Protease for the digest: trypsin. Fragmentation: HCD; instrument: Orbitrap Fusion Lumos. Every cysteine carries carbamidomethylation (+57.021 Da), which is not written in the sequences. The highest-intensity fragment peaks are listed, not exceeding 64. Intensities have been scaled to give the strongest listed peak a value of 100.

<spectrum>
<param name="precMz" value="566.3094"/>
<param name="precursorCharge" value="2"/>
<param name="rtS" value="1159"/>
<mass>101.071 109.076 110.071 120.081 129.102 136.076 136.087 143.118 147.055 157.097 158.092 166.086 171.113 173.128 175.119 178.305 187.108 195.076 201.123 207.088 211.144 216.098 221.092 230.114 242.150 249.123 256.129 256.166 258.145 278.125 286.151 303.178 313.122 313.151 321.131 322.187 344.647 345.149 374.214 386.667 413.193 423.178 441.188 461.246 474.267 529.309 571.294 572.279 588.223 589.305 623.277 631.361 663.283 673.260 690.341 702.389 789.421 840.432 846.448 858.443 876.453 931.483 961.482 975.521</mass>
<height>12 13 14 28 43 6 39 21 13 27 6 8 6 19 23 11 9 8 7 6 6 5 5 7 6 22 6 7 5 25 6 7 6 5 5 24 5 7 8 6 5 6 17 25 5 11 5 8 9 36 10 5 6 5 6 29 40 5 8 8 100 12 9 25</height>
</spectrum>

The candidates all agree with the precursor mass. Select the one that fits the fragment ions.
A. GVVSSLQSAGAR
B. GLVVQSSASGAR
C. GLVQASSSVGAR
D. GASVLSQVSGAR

A
Matched ions (b and y): 11 for A, 4 for B, 3 for C and 3 for D.

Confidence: 99%
What each peak is:
imm. Q: 101.071
a2: 129.102
b2: 157.097
y1-NH3: 158.092
int. SL-CO: 173.128
y1: 175.119
int. VS: 187.108
int. SL: 201.123
int. QS: 216.098
int. LQ: 242.150
b3: 256.166
y3-NH3: 286.151
y3: 303.178
y4: 374.214
y5: 461.246
y6-H2O: 571.294
y6-NH3: 572.279
y6: 589.305
y7: 702.389
y8: 789.421
y9-H2O: 858.443
y9: 876.453
y10: 975.521